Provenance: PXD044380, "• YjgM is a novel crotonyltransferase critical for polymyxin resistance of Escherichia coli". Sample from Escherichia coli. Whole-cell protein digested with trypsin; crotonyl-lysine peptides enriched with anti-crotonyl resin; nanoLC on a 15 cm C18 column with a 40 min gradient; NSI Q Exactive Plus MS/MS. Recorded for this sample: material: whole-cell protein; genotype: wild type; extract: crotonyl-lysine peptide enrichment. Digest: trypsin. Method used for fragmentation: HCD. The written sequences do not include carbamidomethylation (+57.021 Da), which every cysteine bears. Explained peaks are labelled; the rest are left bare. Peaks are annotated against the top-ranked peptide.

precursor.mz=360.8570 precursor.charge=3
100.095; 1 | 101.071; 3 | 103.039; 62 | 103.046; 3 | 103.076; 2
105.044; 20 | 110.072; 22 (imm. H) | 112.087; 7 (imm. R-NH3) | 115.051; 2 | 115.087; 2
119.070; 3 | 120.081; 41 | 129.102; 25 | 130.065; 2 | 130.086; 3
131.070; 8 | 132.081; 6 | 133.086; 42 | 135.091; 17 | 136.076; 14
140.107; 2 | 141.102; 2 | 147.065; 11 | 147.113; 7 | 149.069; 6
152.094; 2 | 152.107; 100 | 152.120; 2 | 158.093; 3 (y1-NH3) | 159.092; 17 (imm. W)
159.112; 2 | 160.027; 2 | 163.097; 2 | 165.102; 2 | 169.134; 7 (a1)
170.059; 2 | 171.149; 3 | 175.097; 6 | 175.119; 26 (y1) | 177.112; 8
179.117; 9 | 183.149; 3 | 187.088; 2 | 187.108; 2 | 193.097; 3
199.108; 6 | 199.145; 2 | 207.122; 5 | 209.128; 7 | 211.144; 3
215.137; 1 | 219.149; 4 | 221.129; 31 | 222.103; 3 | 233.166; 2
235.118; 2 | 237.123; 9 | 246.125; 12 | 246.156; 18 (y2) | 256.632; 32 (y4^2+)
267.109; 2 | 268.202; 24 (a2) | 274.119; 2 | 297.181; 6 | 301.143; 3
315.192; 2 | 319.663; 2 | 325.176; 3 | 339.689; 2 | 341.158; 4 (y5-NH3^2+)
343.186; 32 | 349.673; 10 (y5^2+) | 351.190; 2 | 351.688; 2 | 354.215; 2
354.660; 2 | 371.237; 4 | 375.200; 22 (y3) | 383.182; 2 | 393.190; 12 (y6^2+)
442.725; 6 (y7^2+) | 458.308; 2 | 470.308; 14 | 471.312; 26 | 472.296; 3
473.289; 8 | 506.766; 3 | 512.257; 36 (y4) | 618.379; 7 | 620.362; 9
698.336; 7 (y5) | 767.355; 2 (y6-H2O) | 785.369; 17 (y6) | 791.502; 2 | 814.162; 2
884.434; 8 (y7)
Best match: K[Crotonyl]VSWHEAR (confident)
Modifications: crotonylation on K1
Molecular formula: C49H73N15O13
Theoretical neutral mass: 1079.5512 Da
Precursor error: -1.9 ppm
Bonds covered: 7 of 7
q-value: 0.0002
Taxon: Escherichia coli
Measured neutral mass: 1079.549 Da